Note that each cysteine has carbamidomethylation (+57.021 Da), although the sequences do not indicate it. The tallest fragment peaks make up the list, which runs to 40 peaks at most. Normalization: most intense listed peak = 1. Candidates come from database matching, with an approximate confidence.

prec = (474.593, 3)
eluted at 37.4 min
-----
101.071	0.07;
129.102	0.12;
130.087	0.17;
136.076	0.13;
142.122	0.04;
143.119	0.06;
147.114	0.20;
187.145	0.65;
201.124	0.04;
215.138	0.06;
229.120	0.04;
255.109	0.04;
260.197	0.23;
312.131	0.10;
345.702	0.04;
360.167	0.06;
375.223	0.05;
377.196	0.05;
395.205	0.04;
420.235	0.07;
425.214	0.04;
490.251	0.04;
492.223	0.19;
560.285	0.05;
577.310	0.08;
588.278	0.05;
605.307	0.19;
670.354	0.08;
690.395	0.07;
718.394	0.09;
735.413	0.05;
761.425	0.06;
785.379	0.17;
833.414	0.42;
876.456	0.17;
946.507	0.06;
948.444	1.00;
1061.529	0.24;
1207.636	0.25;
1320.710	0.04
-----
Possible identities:
1) TLYGRDLLDDLK (99%)
Mods: none; Chemical formula: C63H104N16O21; Cleavages seen: 6 of 11; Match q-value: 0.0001; Protein: Annexin (ANXA5, G1TED6); Location: 59-70; Precursor neutral mass: 1420.757 Da
Identified fragments: y1-H2O at 129.102, y1-NH3 at 130.087, imm. Y at 136.076, y1 at 147.114, a2 at 187.145, b2 at 215.138, y2 at 260.197, y3 at 375.223, internal-YGR at 377.196, y4 at 490.251, internal-YGRD at 492.223, y10 at 1207.636, y11 at 1320.710

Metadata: The biological source of the sample is Oryctolagus cuniculus. Conditions of this sample: strain: paternal line R; material: seminal plasma; extract: 1D SDS-PAGE gel slices, in-gel trypsin digest. Digest: trypsin. The instrument used was TripleTOF 5600.